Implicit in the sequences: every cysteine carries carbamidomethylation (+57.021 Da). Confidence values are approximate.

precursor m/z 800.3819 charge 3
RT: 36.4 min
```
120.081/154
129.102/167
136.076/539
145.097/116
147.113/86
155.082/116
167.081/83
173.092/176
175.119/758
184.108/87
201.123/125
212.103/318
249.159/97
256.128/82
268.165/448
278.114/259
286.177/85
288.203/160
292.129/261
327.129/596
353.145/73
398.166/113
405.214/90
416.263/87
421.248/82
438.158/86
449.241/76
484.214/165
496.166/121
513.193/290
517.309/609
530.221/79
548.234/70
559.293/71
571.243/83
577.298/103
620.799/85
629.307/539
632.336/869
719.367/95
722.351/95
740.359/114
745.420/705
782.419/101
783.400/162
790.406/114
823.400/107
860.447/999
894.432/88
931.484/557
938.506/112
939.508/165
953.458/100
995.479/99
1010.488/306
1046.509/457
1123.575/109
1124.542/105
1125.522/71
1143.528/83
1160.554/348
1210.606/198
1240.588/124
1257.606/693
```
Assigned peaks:
175.119  y1 +R
288.203  y2 +I
416.263  y3 +Q
517.309  y4 +T
632.336  y5 +D
745.420  y6 +I
860.447  y7 +D
931.484  y8 +A
1046.509  y9 +D
1160.554  y10 +N
1257.606  y11 +P
629.307  y11 2+
173.092  b2 +AT
286.177  b3 +L
449.241  b4 +Y
577.298  b5 +Q
740.359  b6 +Y
1143.528  y10-NH3
1240.588  y11-NH3
620.799  y11-NH3 2+
155.082  b2-H2O
268.165  b3-H2O
559.293  b5-H2O
722.351  b6-H2O
823.400  b7-H2O
894.432  b8-H2O
995.479  b9-H2O
145.097  a2
184.108  int. PN-CO
212.103  int. PN
292.129  int. YQ
327.129  int. PND
398.166  int. PNDA
405.214  int. LYQ
513.193  int. PNDAD
136.076  immonium Y
Ranked matches:
- ATLYQYTATEPNDADIDTQIR | 0.99
Elemental formula: C103H159N27O39; Mass error: -2.1 ppm

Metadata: The digest was prepared with trypsin. Fragment spectra were generated by HCD and measured on Q Exactive HF.